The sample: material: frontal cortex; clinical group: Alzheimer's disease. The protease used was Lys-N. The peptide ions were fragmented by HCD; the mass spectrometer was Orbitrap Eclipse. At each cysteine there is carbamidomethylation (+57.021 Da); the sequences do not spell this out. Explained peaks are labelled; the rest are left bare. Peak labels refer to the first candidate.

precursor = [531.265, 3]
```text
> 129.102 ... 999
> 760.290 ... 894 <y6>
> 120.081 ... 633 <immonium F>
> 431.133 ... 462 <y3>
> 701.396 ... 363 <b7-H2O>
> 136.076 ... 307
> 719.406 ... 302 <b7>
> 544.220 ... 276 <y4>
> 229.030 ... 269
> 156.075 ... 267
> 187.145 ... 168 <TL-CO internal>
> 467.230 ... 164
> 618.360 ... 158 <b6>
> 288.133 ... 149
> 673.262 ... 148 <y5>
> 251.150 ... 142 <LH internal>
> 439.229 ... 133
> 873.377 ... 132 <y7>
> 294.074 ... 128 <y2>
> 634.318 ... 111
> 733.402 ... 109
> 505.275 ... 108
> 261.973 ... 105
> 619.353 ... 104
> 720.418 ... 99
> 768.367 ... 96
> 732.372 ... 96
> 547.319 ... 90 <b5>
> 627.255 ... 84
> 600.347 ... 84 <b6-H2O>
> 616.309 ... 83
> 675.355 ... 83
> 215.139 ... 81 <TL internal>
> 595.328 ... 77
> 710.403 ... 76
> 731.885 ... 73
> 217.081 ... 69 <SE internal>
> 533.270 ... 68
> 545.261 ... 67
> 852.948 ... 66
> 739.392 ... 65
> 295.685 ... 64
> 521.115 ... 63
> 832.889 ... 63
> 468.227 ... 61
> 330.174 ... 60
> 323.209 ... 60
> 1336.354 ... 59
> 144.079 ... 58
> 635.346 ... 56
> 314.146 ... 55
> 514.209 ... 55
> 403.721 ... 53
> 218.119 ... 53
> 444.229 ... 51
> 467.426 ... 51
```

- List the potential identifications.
  LKGTFATLSELHCD
Estimated probability: 99%
Other candidates: none

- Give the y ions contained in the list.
  y2, y3, y4, y5, y6 and y7.

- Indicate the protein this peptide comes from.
  Hemoglobin subunit beta (HBB, P68871), residues 82 to 95.